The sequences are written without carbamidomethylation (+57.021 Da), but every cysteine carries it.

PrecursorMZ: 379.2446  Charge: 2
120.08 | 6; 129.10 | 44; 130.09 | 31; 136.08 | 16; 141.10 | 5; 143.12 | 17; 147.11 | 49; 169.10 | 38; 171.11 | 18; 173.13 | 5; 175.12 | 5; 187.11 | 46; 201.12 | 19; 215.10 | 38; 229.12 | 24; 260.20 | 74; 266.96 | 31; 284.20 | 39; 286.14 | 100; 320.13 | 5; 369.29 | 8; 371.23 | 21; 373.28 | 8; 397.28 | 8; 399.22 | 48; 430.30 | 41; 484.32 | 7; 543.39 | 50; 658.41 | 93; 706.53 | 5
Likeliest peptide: VDLGLIK, probability 0.99
Modified residues: none
Elemental formula: C35H64N8O10
Calculated monoisotopic mass: 756.4745 Da
Error: +0.1 ppm
Protein's organism: Solanum lycopersicum
Precursor neutral mass: 756.475 Da
Explained peaks:
y1 +K	147.11
y2 +I	260.20
y3 +L	373.28
y4 +G	430.30
y5 +L	543.39
y6 +D	658.41
b2 +VD	215.10
y1-H2O	129.10
y1-NH3	130.09
a2	187.11
internal LG-CO	143.12
internal LG	171.11
internal DL-CO	201.12
internal DL	229.12
internal LGL	284.20
internal DLG	286.14
internal DLGL	399.22

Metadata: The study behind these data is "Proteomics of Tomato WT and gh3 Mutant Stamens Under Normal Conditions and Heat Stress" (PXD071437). Sample organism: Solanum lycopersicum. Sample details: strain: Micro-Tom; material: stamens from 10 mm floral buds. The protein sample was treated with trypsin for digestion. The measurements were made on Q Exactive.